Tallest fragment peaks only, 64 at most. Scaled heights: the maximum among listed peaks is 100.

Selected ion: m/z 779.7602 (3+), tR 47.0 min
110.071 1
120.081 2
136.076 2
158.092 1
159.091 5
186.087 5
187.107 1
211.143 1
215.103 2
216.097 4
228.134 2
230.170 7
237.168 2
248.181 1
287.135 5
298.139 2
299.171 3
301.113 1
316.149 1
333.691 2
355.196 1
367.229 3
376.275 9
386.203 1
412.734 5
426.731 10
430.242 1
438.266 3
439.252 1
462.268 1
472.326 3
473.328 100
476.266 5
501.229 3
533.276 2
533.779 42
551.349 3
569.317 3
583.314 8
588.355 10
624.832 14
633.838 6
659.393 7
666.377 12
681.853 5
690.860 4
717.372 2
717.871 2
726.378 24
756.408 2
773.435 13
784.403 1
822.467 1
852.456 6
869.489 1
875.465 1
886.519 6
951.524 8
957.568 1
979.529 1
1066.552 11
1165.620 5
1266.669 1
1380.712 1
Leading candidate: [+229.1629]-HALDWVDVTNALNADPK[+229.1629], 0.99
Modifications: a TMT 6/10/11-plex tag on the N-terminus and a TMT 6/10/11-plex tag on K17
Formula: C99[13C]8H167N25[15N]2O31
Monoisotopic mass: 2336.2530 Da
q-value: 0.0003
Precursor neutral mass: 2336.259 Da
Peptide ends: one end was not made by the enzyme
Ions assigned:
110.071 1 immonium H
120.081 2 unassigned
136.076 2 unassigned
158.092 1 internal-NA-CO
159.091 5 immonium W
186.087 5 internal-NA
187.107 1 internal-VD-CO
211.143 1 unassigned
215.103 2 internal-VD
216.097 4 internal-TN
228.134 2 internal-LN
230.170 7 whole tag
237.168 2 y2++
248.181 1 unassigned
287.135 5 internal-TNA
298.139 2 internal-DVT-H2O
299.171 3 internal-NAL
301.113 1 internal-NAD
316.149 1 internal-DVT
333.691 2 b4++
355.196 1 unassigned
367.229 3 b1
376.275 9 y1
386.203 1 internal-VTNA
412.734 5 unassigned
426.731 10 b5++
430.242 1 unassigned
438.266 3 b2
439.252 1 unassigned
462.268 1 unassigned
472.326 3 unassigned
473.328 100 y2
476.266 5 b6++
501.229 3 unassigned
533.276 2 unassigned
533.779 42 b7++
551.349 3 b3
569.317 3 unassigned
583.314 8 b8++
588.355 10 y3
624.832 14 b9-H2O++
633.838 6 b9++
659.393 7 y4
666.377 12 b4
681.853 5 b10-H2O++
690.860 4 b10++
717.372 2 b11-H2O++
717.871 2 b11-NH3++
726.378 24 b11++
756.408 2 y5-NH3
773.435 13 y5
784.403 1 unassigned
822.467 1 unassigned
852.456 6 b5
869.489 1 y6-NH3
875.465 1 b14++
886.519 6 y6
951.524 8 b6
957.568 1 unassigned
979.529 1 unassigned
1066.552 11 b7
1165.620 5 b8
1266.669 1 b9
1380.712 1 b10

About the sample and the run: Species of origin: Oceanidesulfovibrio marinus. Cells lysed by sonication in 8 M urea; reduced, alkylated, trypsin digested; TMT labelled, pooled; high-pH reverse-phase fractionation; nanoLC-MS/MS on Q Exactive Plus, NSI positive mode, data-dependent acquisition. The sample: run type: fraction series; strain: CS1; material: cells. Digestion: trypsin. Fragmentation by HCD; spectra measured on Q Exactive Plus.